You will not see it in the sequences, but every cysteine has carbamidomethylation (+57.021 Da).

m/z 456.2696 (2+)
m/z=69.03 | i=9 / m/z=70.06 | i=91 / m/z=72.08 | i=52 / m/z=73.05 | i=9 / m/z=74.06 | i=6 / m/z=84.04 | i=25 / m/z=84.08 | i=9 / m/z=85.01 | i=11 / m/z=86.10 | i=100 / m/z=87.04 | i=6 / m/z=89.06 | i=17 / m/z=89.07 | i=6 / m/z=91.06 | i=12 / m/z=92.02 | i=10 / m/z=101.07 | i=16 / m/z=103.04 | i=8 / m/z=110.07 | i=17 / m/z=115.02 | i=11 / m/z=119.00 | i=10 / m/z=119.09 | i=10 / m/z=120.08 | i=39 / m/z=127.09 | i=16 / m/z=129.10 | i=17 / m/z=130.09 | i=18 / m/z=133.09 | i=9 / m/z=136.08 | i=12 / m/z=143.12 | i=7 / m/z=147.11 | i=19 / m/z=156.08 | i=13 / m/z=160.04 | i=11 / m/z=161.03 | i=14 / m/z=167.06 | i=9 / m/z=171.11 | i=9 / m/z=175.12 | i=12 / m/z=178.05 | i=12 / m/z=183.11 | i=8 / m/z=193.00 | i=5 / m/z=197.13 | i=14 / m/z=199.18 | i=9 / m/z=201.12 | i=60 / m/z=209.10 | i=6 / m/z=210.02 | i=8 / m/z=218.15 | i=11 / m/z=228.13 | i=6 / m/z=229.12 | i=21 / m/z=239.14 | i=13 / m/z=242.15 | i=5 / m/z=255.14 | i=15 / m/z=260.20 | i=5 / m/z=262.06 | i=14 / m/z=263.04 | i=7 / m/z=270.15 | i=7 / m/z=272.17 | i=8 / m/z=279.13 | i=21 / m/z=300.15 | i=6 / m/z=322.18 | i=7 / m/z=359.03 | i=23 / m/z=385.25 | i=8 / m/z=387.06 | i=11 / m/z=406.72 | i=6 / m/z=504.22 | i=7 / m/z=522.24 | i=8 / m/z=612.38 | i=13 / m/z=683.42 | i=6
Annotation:
m/z 175.12: y1 +R
m/z 272.17: y2 +P
m/z 385.25: y3 +L
m/z 612.38: y6 +GVA
m/z 683.42: y7 +A
m/z 229.12: b2 +DL
m/z 300.15: b3 +A
m/z 255.14: y2-NH3
m/z 201.12: a2
m/z 228.13: int(AGV)
m/z 242.15: int(LAG)
m/z 70.06: imm. P
m/z 72.08: imm. V
m/z 86.10: imm. L/I
Sequence: DLAGVALPR
Probability correct: 98%
Competing matches: -
Modifications: none
Elemental formula: C40H70N12O12
Calculated monoisotopic mass: 910.5236 Da
Explained intensity: 41%
Cleavages seen: 5 of 8
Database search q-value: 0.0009
Protein's organism: Mus musculus
Stretches of unproven order: D1-L2, G4-A6

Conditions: organism=Mus musculus. Conditions of this sample: strain: C57BL/6J; material: testis; time: 8 weeks of age; extract: calmodulin immunoprecipitation eluate. The sample was digested using trypsin. Instrument | Q Exactive HF. Note that fragments of known charge are reported as if singly charged.